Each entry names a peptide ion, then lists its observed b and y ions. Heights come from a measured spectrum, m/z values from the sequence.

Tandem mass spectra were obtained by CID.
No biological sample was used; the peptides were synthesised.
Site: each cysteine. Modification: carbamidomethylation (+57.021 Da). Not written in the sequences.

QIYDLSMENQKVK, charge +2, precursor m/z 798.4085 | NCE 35
[
502.3347=25 <y4>
520.2402=12 <b4>
538.7921=50 <y9 2+>
616.3777=50 <y5>
677.8372=75 <y11 2+>
734.3792=25 <y12 2+>
745.4203=38 <y6>
876.4608=38 <y7>
963.4928=100 <y8>
1076.5769=50 <y9>
1191.6038=25 <y10>
1354.6671=38 <y11>
1449.7042=12 <b12>
]

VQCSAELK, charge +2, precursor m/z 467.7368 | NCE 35
[
147.1128=1 <y1>
228.1343=28 <b2>
260.1969=6 <y2>
354.1733=20 <y6 2+>
388.1649=7 <b3>
389.2395=2 <y3>
418.2025=10 <y7 2+>
460.2766=3 <y4>
547.3086=10 <y5>
675.2767=5 <b6>
707.3392=100 <y6>
788.3607=3 <b7>
835.3978=2 <y7>
]

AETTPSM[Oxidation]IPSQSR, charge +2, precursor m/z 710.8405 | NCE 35
[
201.0870=1 <b2>
262.1510=4 <y2>
302.1347=1 <b3>
403.1823=8 <b4>
477.2416=4 <y4>
509.7529=53 <y9 2+>
560.2768=28 <y10 2+>
574.2944=96 <y5>
587.2672=2 <b6>
610.8006=33 <y11 2+>
675.3219=2 <y12 2+>
687.3784=16 <y6>
734.3026=4 <b7>
834.4138=3 <y7>
847.3866=35 <b8>
921.4459=4 <y8>
944.4393=2 <b9>
1018.4986=100 <y9>
1119.5463=6 <y10>
1159.5299=5 <b11>
1220.5940=3 <y11>
1246.5620=2 <b12>
]

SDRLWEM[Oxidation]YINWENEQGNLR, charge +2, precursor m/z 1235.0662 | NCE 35
[
587.3260=12 <y5>
787.3734=25 <b6>
830.4115=25 <y7>
1134.0367=100 <y17 2+>
]